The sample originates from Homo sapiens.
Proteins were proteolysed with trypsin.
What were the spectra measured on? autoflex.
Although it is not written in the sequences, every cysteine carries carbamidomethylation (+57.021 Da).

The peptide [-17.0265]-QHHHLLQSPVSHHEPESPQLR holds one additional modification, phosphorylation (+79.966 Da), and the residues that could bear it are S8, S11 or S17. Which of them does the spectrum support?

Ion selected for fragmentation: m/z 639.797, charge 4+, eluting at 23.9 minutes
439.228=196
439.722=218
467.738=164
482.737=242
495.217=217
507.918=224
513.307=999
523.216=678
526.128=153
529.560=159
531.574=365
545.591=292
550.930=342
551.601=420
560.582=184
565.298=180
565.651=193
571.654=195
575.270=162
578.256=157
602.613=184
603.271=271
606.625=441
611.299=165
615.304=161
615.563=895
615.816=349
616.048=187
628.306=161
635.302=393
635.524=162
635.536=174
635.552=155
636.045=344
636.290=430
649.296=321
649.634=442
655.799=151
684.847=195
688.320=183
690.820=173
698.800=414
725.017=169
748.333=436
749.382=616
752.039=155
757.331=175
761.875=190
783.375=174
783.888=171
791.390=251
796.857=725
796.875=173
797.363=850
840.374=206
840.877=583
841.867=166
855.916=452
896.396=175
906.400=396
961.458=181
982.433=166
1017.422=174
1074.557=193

Agreement with b13+++ at 507.918, b14+++ at 550.930 and y7 at 906.400 is found for S17 but not for S11. The observation of y11++ at 698.800, y12++ at 748.333 and y13++ at 796.857 is consistent with S17 and inconsistent with S8. The modification sits at S17, so the peptide is [-17.0265]-QHHHLLQSPVSHHEPES[+79.9663]PQLR.

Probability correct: 99%
Fragment ions: 482.74 b8++, 495.22 a4, 507.92 b13+++, 513.31 y4, 523.22 b4, 531.57 y13+++, 550.93 b14+++, 560.58 y14+++, 603.27 y15+++, 615.30 p-H3PO4++++, 635.30 p-H2O++++, 635.54 p-NH3++++, 635.55 p-H2O++++ isotope, 636.29 b5, 698.80 y11++, 748.33 y12++, 749.38 b6, 791.39 y14-H3PO4++, 796.86 y13++, 797.36 y13++ isotope, 840.37 y14++, 906.40 y7, 1017.42 y8-H2O